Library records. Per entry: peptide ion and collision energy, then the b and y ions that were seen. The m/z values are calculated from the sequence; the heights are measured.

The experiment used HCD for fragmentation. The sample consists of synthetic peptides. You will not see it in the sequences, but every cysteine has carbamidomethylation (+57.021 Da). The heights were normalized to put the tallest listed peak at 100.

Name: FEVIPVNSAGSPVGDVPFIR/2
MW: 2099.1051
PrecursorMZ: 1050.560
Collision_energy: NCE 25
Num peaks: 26
175.119 8 y1+
277.118 32 b2+
376.187 91 b3+
489.271 21 b4+
532.324 24 y4+
586.324 2 b5+
631.393 11 y5+
685.392 4 b6+
708.367 2 y14++
799.435 3 b7+
803.441 11 y7+
806.428 100 y16++
862.970 19 y17++
886.467 4 b8+
912.504 2 y18++
957.504 4 b9+
999.562 27 y9+
1086.594 8 y10+
1101.557 5 b11+
1143.616 20 y11+
1214.653 11 y12+
1301.685 12 y13+
1415.728 11 y14+
1568.796 4 b16+
1611.849 76 y16+
1724.933 2 y17+

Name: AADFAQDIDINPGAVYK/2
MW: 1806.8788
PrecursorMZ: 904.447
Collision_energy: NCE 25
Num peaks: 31
143.081 5 b2+
147.113 9 y1+
258.108 38 b3+
310.176 41 y2+
405.177 30 b4+
409.245 25 y3+
476.214 41 b5+
480.282 6 y4+
537.303 5 y5+
604.273 20 b6+
634.356 100 y6+
666.843 4 y12++
702.362 2 y13++
719.299 26 b7+
748.399 60 y7+
775.896 4 y14++
832.384 18 b8+
861.483 20 y8+
947.411 15 b9+
976.510 71 y9+
1060.495 16 b10+
1089.594 32 y10+
1174.537 11 b11+
1204.621 57 y11+
1332.679 38 y12+
1399.649 5 b14+
1403.717 25 y13+
1498.717 6 b15+
1550.785 2 y14+
1661.781 2 b16+
1665.812 2 y15+

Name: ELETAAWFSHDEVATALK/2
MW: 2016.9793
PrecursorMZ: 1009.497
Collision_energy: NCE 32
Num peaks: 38
147.113 47 y1+
243.134 52 b2+
260.197 52 y2+
331.234 33 y3+
372.177 33 b3+
432.282 32 y4+
473.224 14 b4+
503.319 31 y5+
544.261 23 b5+
602.387 14 y6+
609.312 17 y11++
615.298 42 b6+
702.351 22 y12++
731.430 23 y7+
737.870 29 y13++
758.341 7 b13++
773.388 25 y14++
793.860 4 b14++
801.378 15 b7+
823.912 25 y15++
846.457 32 y8+
888.434 17 y16++
944.976 6 y17++
948.446 6 b8+
983.516 60 y9+
1070.548 77 y10+
1172.537 7 b10+
1217.616 100 y11+
1287.564 7 b11+
1403.695 75 y12+
1416.607 11 b12+
1474.733 51 y13+
1515.675 10 b13+
1545.770 17 y14+
1586.712 14 b14+
1646.817 12 y15+
1687.760 4 b15+
1758.797 9 b16+